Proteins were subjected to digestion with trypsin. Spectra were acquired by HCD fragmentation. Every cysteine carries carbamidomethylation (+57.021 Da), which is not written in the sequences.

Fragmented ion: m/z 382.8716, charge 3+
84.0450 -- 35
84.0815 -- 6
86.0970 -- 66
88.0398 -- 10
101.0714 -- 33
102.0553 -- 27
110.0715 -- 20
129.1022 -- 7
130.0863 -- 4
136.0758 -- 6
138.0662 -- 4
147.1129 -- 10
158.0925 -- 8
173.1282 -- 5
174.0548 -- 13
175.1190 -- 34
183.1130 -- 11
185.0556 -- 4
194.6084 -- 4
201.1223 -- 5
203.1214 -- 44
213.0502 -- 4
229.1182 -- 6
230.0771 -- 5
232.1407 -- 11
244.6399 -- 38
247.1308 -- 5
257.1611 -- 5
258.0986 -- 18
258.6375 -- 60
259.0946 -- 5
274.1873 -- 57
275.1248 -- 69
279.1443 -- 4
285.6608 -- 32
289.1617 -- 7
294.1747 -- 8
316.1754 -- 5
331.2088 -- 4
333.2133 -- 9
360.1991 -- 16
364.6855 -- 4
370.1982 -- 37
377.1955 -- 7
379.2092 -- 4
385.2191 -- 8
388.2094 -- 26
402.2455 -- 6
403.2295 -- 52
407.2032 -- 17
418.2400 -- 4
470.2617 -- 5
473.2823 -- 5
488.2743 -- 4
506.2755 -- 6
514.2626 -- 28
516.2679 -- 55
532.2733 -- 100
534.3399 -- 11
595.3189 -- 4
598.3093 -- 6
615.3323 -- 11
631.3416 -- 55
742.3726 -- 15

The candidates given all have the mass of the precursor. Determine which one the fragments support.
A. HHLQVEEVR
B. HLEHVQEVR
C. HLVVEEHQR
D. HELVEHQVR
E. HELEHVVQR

The answer is A, HHLQVEEVR. b and y ions matched: 13 for A, 3 for B, 1 for C, 3 for D and 2 for E.

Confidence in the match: 99%
Interpreted peaks: y1 +R 175.12, y2 +V 274.19, y3 +E 403.23, y4 +E 532.27, y5 +V 631.34, y5++ 316.18, b2 +HH 275.12, b2++ 138.07, b3 +L 388.21, b3++ 194.61, b4 +Q 516.27, b4++ 258.64, b5 +V 615.33, y1-NH3 158.09, y2-NH3 257.16, y3-H2O 385.22, y4-H2O 514.26, y6-NH3 742.37, b3-H2O 370.20, b5-NH3 598.31, a2 247.13, a4 488.27, precursor-NH3+++ 377.20, int VE-CO 201.12, int VE 229.12, int EE 259.09, int HLQ 379.21, int LQVE 470.26, Imm-E-H2O 84.05, Imm-L/I 86.10, Imm-Q 101.07, Imm-E 102.06, Imm-H 110.07